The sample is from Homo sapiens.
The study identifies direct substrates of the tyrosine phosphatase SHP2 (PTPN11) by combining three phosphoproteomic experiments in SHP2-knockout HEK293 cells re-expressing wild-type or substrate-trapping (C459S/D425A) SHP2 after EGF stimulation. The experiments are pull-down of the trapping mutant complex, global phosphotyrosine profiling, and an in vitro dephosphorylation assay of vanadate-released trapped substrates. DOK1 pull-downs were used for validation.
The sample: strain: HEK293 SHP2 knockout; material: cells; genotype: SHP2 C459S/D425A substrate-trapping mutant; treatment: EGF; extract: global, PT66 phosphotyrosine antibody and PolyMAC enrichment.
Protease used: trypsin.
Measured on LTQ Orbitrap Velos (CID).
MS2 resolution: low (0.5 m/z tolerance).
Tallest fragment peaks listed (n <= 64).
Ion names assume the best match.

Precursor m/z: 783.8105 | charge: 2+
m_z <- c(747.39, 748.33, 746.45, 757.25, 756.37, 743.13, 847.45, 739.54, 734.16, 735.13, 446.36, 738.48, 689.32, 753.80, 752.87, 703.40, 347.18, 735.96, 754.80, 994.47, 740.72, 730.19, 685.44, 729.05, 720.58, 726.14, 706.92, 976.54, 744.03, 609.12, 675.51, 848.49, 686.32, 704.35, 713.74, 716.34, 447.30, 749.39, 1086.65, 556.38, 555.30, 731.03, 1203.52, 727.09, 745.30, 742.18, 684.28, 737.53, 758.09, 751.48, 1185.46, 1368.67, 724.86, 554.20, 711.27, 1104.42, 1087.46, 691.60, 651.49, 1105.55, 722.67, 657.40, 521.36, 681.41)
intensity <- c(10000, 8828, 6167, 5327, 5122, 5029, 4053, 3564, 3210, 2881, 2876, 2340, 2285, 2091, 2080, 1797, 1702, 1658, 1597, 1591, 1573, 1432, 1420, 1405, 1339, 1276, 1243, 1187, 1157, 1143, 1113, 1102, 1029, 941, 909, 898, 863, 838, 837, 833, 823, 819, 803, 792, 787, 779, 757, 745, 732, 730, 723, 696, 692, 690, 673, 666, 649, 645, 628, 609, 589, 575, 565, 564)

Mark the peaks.
y3 (347.18) | y4 (446.36) | y5 (689.32) | y6 (746.45) | y7 (847.45) | y8 (994.47) | y11 2+ (684.28) | y8-H2O (976.54) | y11-H2O 2+ (675.51) | b5-H2O (555.30) | b5-NH3 (556.38) | b9-NH3 (1104.42) | b10-NH3 (1203.52) | y4 isotope (447.30) | y7 isotope (848.49)

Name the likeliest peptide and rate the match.
QADEEM[+15.9949]TGY[+79.9663]VATR [98%]

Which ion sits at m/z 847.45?
The peak at m/z 847.45 is y7: the last 7 residues (TGYVATR), charge 1+.

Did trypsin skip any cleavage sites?
None.

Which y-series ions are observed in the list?
y3, y4, y5, y6, y7, y8 and y11.